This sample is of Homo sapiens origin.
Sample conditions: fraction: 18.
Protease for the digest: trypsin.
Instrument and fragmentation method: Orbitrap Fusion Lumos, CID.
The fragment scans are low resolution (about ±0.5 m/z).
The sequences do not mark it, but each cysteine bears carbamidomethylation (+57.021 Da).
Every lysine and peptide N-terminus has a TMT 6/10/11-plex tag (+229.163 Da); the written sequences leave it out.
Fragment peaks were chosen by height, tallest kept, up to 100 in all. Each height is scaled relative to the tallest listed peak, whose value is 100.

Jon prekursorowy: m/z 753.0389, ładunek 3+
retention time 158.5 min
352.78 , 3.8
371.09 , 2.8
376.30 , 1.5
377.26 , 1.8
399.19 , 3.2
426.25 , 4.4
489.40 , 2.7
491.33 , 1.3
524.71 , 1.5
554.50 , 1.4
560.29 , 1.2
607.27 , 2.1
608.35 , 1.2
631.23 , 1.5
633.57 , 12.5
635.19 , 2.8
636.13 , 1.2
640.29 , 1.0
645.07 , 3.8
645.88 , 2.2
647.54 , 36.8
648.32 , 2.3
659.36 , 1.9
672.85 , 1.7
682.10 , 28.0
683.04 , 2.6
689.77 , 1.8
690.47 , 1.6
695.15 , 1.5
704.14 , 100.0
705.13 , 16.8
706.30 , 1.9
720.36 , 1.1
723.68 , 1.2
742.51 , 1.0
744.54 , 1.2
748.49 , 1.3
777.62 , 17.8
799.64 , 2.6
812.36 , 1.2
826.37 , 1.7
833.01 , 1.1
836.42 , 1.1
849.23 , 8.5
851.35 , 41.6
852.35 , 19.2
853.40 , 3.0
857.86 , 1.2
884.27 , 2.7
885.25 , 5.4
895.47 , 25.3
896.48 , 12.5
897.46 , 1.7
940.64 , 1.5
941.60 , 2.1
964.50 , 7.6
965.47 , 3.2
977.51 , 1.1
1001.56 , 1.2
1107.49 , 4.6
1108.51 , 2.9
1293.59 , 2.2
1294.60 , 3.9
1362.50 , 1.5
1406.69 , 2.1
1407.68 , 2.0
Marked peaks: 704.14 = y6 or b9++, 851.35 = y7, 647.54 = b8++, 682.10 = y11++, 895.47 = b5, 852.35 = y7 13C, 777.62 = b10++, 633.57 = y10++, 896.48 = b5 13C, 1107.49 = b7, 426.25 = y7++, 352.78 = y6++, 1108.51 = b7 13C, 635.19 = b3, 1293.59 = b8, 1406.69 = b9, 1407.68 = b9 13C, 636.13 = b3 13C
Ranking:
1) FEELFPDWIFPSESER | very high, 99%
Modifications: only the fixed ones | Precursor error: +0.3 ppm | Matched intensity: 73% | Bond coverage: 7 of 15 | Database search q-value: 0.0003 | Protein match: Mitogen-activated protein kinase 9 (MAPK9, P45984) | Protein's organism: Homo sapiens | Precursor neutral mass: 2256.095 Da